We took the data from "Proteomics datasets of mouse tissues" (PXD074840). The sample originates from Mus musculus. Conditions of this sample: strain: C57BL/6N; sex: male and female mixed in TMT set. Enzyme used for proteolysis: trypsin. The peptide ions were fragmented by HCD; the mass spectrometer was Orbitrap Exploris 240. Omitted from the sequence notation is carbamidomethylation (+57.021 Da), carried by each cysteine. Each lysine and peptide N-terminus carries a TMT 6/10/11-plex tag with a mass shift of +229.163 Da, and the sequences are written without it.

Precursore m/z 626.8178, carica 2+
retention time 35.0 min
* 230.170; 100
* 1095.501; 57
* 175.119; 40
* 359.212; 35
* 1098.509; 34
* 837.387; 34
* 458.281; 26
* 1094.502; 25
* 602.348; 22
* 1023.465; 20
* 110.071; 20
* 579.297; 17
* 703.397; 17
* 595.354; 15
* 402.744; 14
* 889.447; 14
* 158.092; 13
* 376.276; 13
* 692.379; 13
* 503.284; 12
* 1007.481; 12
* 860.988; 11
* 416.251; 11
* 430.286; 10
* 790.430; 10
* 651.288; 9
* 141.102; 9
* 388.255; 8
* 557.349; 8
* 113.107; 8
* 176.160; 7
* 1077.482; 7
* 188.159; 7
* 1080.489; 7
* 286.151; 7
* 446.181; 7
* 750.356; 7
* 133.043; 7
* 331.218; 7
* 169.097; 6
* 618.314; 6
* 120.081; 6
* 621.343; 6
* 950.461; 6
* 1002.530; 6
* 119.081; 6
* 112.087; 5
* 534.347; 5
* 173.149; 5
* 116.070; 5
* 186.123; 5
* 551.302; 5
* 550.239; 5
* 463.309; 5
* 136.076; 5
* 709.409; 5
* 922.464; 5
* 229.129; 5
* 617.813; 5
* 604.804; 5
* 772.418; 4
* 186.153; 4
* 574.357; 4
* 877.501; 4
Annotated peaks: y1 175.119 | y5 550.239 | y6 651.288 | y7 750.356 | y8 837.387 | b1 416.251 | b2 503.284 | b3 602.348 | b4 703.397 | b5 790.430 | b6 950.461 | b7 1007.481 | y1-NH3 158.092 | y2-NH3 229.129 | y3-NH3 286.151 | y4-NH3 446.181 | b5-H2O 772.418 | a1 388.255 | a3 574.357 | a6 922.464 | precursor-H2O++ 617.813 | Imm-R-NH3 112.087 | Imm-C(cam) 133.043 | tag ion 230.170 | precursor-H2O++ isotope 618.314
Ranking:
* WSVTSCGAR: 99%
Modified residues: only the fixed ones
Molecular formula: C50[13C]4H86N15[15N]O16S
Calculated mass: 1251.6233 Da
Precursor error: -1.8 ppm
Share of listed intensity explained: 44%
Bond coverage: 8 of 8
Source protein: Solute carrier organic anion transporter family member 1B2 (Slco1b2, Q9JJL3)
Protein positions: 598-606
Species: Mus musculus
Precursor neutral mass: 1251.621 Da
Residues whose order the peaks leave open: none